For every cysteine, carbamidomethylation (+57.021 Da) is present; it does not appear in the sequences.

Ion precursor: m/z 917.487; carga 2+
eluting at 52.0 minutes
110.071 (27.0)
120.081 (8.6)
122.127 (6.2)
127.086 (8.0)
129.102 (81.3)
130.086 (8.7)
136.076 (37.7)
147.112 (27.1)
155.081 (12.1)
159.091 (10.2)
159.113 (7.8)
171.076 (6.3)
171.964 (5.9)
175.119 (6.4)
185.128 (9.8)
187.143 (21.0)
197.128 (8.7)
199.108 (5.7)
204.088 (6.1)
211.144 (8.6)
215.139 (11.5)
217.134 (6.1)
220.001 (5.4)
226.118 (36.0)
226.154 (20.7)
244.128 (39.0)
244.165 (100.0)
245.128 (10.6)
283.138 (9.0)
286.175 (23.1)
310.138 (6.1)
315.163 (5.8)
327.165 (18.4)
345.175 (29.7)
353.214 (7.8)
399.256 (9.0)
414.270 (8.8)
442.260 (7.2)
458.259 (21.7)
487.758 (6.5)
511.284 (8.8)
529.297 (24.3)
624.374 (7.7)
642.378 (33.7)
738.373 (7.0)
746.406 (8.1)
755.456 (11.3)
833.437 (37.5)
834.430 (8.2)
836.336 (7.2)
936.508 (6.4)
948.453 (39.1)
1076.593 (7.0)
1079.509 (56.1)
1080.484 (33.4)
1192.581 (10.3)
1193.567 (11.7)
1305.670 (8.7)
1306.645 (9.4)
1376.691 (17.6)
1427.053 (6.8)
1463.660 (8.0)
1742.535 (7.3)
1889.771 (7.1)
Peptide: DKTIALIMN(deam)SSGSTGLPK
ID confidence: confident, 99%
Formula: C78H136N20O28S
Share of listed intensity explained: 69%
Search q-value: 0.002
Measured neutral mass: 1832.959 Da
Order taken from the database: D1-K2, S11-T14, G15-L16
Peak labels:
mz,ion
129.102,y1-H2O
130.086,y1-NH3
147.112,y1
185.128,internal IA
187.143,internal TI-CO
197.128,internal TI-H2O
211.144,internal LP
215.139,internal TI
226.118,b2-H2O
226.154,y2-H2O
244.128,b2
244.165,y2
286.175,internal TIA
327.165,b3-H2O
345.175,b3
399.256,internal TIAL
414.270,y4
458.259,b4
511.284,b5-H2O
529.297,b5
624.374,b6-H2O
642.378,b6
746.406,y8
755.456,b7
833.437,y9
948.453,y10
1079.509,y11
1192.581,y12
1305.670,y13
1376.691,y14

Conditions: The digesting enzyme was trypsin. MS2 spectra: HCD, acquired on Q Exactive.